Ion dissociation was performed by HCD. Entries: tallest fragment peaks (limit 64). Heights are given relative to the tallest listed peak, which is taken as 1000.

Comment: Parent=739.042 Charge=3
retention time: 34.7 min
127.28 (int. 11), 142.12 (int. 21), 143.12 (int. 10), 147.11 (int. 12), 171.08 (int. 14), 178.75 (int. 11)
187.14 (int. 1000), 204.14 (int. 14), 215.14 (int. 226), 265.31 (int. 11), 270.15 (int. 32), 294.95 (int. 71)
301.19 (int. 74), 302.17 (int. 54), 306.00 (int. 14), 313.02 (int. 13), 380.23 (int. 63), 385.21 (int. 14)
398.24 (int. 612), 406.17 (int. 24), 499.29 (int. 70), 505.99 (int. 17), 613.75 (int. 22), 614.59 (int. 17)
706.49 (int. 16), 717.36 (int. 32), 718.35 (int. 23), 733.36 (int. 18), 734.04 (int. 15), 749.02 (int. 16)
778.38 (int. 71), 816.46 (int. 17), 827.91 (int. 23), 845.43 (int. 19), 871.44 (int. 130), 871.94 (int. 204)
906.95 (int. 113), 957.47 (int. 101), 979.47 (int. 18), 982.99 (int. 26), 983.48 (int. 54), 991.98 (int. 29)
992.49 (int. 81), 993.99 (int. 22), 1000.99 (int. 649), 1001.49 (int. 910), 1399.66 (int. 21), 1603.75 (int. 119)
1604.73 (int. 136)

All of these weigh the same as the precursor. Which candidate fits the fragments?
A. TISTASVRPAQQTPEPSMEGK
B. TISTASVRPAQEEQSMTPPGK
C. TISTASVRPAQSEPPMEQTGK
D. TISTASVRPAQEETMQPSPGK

B fits best.

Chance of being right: 99%
Fragment annotation: a2 = 187.14 | y19++ M+1 = 1001.49 | y19++ = 1000.99 | y4 = 398.24 | b2 = 215.14 | y16++ M+1 = 871.94 | y16++ = 871.44 | y17++ = 906.95 | y18++ = 957.47 | y19-NH3++ = 992.49 | y3 = 301.19 | y14++ = 778.38 | y5 = 499.29 | y4-H2O = 380.23 | b3 = 302.17 | y7 = 717.36 | y19-H2O++ = 991.98 | y15++ = 827.91 | y13 = 1399.66 | y8 = 845.43 | parent-NH3+++ = 733.36 | b8 = 816.46 | y2 = 204.14 | b4-H2O = 385.21 | y1 = 147.11